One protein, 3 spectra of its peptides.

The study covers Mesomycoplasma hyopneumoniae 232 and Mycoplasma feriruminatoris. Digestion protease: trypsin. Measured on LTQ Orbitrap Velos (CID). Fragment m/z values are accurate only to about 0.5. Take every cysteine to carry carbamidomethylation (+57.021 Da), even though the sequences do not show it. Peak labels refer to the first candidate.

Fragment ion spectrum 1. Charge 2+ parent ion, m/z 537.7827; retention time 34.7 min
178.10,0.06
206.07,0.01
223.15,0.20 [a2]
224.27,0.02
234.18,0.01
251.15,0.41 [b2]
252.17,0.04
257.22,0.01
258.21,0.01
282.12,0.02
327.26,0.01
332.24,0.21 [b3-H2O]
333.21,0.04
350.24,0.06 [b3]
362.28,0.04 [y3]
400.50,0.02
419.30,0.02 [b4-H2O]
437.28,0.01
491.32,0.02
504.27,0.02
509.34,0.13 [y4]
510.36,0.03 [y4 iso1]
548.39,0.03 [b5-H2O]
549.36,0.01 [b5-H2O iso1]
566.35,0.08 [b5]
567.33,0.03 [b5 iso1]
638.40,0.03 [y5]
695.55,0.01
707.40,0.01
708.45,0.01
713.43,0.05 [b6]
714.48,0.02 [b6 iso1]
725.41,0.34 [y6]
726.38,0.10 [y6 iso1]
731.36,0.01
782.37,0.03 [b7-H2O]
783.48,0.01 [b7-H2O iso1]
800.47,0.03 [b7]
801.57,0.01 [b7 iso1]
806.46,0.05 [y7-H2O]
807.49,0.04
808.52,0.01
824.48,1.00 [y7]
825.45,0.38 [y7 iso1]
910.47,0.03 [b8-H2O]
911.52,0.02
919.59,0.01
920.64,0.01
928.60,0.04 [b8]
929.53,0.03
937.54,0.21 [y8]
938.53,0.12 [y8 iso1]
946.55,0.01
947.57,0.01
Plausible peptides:
1) HLVSEFSQK (99%)

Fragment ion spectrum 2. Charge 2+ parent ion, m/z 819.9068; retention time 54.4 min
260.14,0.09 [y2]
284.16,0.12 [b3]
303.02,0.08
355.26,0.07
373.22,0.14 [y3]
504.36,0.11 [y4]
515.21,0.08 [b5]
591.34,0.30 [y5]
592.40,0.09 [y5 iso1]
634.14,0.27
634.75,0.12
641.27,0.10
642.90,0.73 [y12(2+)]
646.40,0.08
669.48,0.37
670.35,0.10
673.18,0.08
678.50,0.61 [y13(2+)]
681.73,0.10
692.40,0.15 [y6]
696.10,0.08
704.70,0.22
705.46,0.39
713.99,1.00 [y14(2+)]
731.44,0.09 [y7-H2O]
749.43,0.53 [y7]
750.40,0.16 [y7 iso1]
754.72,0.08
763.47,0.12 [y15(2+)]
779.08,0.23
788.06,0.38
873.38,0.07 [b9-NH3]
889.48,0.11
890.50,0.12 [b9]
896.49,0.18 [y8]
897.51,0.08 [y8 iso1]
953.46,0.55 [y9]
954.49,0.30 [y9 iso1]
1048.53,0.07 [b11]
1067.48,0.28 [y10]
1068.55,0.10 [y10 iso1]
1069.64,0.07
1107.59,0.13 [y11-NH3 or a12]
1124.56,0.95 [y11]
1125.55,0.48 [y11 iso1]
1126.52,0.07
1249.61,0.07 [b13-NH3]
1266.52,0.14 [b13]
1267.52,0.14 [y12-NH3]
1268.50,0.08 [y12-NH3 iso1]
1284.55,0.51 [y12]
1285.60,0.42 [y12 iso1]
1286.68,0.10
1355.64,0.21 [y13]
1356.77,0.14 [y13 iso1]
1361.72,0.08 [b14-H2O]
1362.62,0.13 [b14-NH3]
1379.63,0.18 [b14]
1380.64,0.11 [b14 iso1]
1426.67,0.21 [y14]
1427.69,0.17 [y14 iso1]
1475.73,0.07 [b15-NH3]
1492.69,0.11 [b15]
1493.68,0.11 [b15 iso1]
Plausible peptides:
1) IVAACGNGM(+15.99)GTSMIIK (99%)

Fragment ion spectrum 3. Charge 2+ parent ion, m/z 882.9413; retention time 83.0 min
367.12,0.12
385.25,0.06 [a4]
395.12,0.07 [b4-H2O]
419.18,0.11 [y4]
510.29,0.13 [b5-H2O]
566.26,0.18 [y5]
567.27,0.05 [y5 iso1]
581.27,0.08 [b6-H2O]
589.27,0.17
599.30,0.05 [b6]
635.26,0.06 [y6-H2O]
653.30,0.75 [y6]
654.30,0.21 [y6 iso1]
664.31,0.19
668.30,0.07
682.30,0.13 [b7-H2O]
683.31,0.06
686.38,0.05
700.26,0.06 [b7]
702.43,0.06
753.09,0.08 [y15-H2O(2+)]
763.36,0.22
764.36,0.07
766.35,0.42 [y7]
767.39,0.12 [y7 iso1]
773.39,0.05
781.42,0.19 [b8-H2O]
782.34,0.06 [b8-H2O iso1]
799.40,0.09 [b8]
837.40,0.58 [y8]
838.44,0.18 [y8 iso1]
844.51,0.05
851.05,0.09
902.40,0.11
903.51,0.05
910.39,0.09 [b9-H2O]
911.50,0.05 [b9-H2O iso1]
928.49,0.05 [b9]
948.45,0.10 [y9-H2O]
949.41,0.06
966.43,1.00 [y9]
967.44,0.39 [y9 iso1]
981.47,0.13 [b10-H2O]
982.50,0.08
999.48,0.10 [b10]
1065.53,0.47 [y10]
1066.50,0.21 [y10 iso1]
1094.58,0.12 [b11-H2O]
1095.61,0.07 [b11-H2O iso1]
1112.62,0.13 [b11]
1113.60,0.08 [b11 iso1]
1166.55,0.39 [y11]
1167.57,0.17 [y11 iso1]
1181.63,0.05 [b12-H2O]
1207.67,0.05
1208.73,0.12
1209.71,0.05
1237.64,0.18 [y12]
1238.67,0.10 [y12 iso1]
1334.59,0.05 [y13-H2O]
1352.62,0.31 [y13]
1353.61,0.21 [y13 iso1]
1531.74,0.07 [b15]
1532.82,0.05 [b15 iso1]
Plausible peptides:
1) ELGIDATVEALSM(+15.99)GQSK (99%)

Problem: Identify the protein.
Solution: Pentitol phosphotransferase enzyme II, B component (sgaB, Q600R7, Mesomycoplasma hyopneumoniae).

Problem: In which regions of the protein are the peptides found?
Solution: IVAACGNGMGTSMIIK (5-20), ELGIDATVEALSMGQSK (29-45), HLVSEFSQK (59-67).

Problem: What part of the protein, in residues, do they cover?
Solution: 42 of 96 amino acid residues (44%).